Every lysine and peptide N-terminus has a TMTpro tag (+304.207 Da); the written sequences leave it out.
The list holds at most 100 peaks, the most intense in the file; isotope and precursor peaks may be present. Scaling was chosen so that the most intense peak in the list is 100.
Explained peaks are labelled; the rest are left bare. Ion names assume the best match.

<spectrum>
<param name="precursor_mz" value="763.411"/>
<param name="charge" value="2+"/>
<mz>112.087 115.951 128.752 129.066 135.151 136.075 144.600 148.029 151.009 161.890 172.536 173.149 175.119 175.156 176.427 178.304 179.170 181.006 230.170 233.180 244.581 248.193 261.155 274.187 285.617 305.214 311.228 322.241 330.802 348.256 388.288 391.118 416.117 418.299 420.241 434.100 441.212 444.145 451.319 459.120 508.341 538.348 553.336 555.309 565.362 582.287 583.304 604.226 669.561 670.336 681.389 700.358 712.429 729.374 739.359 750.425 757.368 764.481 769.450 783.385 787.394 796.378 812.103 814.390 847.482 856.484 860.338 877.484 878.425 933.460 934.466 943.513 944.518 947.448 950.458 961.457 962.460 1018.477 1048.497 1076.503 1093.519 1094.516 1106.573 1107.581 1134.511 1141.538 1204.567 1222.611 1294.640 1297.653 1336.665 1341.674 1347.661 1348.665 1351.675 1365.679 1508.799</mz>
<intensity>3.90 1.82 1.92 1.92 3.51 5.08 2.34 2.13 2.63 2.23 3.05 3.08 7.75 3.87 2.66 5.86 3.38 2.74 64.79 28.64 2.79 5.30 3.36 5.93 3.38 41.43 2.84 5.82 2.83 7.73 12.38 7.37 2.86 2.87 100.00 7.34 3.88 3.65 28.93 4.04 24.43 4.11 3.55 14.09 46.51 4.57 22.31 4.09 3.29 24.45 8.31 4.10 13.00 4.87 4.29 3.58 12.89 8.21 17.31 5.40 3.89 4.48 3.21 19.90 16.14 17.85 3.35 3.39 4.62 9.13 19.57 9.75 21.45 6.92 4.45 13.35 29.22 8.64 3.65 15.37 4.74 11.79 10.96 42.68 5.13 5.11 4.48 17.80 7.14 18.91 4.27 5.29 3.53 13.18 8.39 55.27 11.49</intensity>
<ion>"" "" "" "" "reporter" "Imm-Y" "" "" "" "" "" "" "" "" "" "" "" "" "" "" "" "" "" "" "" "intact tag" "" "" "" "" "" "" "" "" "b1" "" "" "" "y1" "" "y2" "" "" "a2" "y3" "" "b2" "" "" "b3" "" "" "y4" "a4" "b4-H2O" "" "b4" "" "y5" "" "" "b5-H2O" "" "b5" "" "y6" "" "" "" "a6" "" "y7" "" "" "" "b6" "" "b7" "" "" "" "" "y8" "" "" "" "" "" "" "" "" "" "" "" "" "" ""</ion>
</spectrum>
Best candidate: DYSSGFGGK (near certain, 99%)
Mods: only the fixed ones | Elemental formula: C56[13C]14H106N12[15N]4O21 | Calculated mass: 1524.8070 Da | Matched intensity: 42% | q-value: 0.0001 | Protein: Src substrate cortactin (Cttn, Q60598) | Organism: Mus musculus | Measured neutral mass: 1524.807 Da | Order not fixed by the main ion series: none

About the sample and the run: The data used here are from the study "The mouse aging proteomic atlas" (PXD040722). Source species: Mus musculus. The sample: strain: C57BL/6J; genotype: wild type; mixed in run: ages 6, 15, 24 and 30 months. The protease used was trypsin. Measurements were performed with Orbitrap Fusion Lumos as the instrument.